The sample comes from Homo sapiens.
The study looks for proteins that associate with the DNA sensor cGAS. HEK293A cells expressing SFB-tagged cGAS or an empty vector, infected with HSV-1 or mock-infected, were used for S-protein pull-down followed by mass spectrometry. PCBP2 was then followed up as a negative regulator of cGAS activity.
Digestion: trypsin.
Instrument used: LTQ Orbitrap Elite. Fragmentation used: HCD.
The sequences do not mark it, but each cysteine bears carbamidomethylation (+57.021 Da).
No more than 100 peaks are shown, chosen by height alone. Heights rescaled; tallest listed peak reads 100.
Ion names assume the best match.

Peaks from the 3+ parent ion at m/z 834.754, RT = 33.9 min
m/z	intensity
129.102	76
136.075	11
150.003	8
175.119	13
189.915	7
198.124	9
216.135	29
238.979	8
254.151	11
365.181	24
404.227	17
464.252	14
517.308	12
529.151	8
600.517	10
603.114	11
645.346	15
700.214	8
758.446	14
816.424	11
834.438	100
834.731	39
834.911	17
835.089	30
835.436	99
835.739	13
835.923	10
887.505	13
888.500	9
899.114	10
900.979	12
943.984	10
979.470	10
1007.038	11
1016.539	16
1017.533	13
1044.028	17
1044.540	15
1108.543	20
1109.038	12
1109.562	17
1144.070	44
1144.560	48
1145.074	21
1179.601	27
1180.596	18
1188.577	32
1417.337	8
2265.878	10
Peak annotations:
m/z 175.119: y1
m/z 404.227: y4
m/z 517.308: y5
m/z 758.446: y7
m/z 887.505: y8
m/z 1016.539: y9
m/z 1179.601: y10
m/z 943.984: y16²⁺
m/z 1044.028: y18²⁺
m/z 1108.543: y19²⁺
m/z 1144.070: y20²⁺
m/z 216.135: b2
m/z 816.424: b8
m/z 979.470: b9
m/z 645.346: y11-H2O²⁺
m/z 198.124: b2-H2O
m/z 136.075: imm Y
m/z 1017.533: y9 iso1
m/z 1109.038: y19²⁺ iso1
m/z 1180.596: y10 iso1
Peptide: SKAEAESLYQ[Deamidated]SKYEELQITAGR (95%)
Chemical formula: C108H172N28O40; Monoisotopic mass: 2501.2286 Da; Bond coverage: 13 of 21; Source protein: Keratin, type II cytoskeletal 1 (KRT1, P04264); Protein positions: 365-386; Species: Homo sapiens; Order not shown by the fragments: S1-K2, A5-E6, S7-L8, Q10-K12, L16-Q17, T19-G21